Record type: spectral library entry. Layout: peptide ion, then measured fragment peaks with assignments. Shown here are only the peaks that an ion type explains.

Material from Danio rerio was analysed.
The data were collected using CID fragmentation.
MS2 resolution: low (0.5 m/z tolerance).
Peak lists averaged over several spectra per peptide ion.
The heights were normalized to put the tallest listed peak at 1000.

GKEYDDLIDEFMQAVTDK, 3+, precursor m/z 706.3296
{"mz": 345.2, "int": 170} = y3-H2O
{"mz": 363.2, "int": 1000} = y3
{"mz": 444.2, "int": 162} = y4-H2O
{"mz": 462.2, "int": 397} = y4
{"mz": 533.4, "int": 520} = y5
{"mz": 589.8, "int": 165} = b10(2+)
{"mz": 661.4, "int": 475} = y6
{"mz": 663.2, "int": 197} = b11(2+)
{"mz": 700.6, "int": 645} = parent-H2O(3+)
{"mz": 719.8, "int": 187} = b12-H2O(2+)
{"mz": 728.8, "int": 528} = b12(2+)
{"mz": 792.4, "int": 331} = y7
{"mz": 820.8, "int": 201} = y14(2+)
{"mz": 821.2, "int": 368} = b7
{"mz": 822.2, "int": 227} = b7+i
{"mz": 828.4, "int": 388} = b14(2+)
{"mz": 878.4, "int": 910} = b15(2+)
{"mz": 928.8, "int": 162} = b16(2+)
{"mz": 934.4, "int": 168} = b8
{"mz": 986.4, "int": 300} = b17(2+)
Match confidence: 0.99

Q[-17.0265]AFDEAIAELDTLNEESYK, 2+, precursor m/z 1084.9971
{"mz": 397.2, "int": 158} = y3
{"mz": 526.4, "int": 180} = y4
{"mz": 645.2, "int": 184} = b6
{"mz": 758.4, "int": 339} = b7
{"mz": 759.4, "int": 144} = b7+i
{"mz": 769.4, "int": 1000} = y6
{"mz": 770.4, "int": 392} = y6+i
{"mz": 829.4, "int": 207} = b8
{"mz": 830.4, "int": 114} = b8+i
{"mz": 882.4, "int": 126} = y7
{"mz": 958.4, "int": 235} = b9
{"mz": 959.4, "int": 138} = b9+i
{"mz": 983.4, "int": 189} = y8
{"mz": 984.4, "int": 114} = y8+i
{"mz": 1071.6, "int": 318} = b10
{"mz": 1072.6, "int": 185} = b10+i
{"mz": 1076.0, "int": 406} = parent-H2O(2+)
{"mz": 1098.6, "int": 346} = y9
{"mz": 1099.6, "int": 201} = y9+i
{"mz": 1211.6, "int": 269} = y10
{"mz": 1212.6, "int": 155} = y10+i
{"mz": 1340.6, "int": 158} = y11
{"mz": 1382.8, "int": 495} = b13-H2O
{"mz": 1383.8, "int": 408} = b13-H2O+i
{"mz": 1400.6, "int": 186} = b13
{"mz": 1401.6, "int": 143} = b13+i
{"mz": 1411.6, "int": 185} = y12
{"mz": 1412.6, "int": 154} = y12+i
{"mz": 1643.8, "int": 150} = b15
{"mz": 1644.8, "int": 147} = b15+i
Match confidence: 0.99